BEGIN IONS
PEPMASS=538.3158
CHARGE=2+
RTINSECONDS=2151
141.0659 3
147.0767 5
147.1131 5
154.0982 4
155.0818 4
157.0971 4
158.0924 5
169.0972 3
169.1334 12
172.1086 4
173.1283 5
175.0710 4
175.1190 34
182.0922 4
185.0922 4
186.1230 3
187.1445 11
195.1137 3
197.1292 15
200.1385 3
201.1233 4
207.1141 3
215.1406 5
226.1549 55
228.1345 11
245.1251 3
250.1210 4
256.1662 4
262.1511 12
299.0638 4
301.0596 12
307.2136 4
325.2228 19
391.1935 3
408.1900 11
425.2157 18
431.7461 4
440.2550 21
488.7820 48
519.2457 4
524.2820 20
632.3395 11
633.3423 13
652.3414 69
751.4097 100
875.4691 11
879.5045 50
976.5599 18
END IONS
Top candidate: VPKVQVYSR (firm, 99%)
Chemical formula: C49H82N14O13
Calculated monoisotopic mass: 1074.6186 Da
Precursor mass error: -1.4 ppm
Matched intensity: 79%
Cleavages seen: 8 of 8
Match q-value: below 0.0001
Protein: Beta-2-microglobulin (B2M, P30441)
Protein's organism: Equus caballus
Precursor neutral mass: 1074.617 Da
Stretches of unproven order: none
Labelled peaks: 175.1190 y1 | 262.1511 y2 | 425.2157 y3 | 524.2820 y4 | 652.3414 y5 | 751.4097 y6 | 879.5045 y7 | 440.2550 y7²⁺ | 976.5599 y8 | 488.7820 y8²⁺ | 197.1292 b2 | 325.2228 b3 | 158.0924 y1-NH3 | 245.1251 y2-NH3 | 408.1900 y3-NH3 | 431.7461 y7-NH3²⁺ | 307.2136 b3-H2O | 169.1334 a2 | 200.1385 internal-VQ-CO | 226.1549 internal-PK | 228.1345 internal-VQ

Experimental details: The sample comes from Equus caballus. For digestion, trypsin was used. Fragmentation was done with HCD.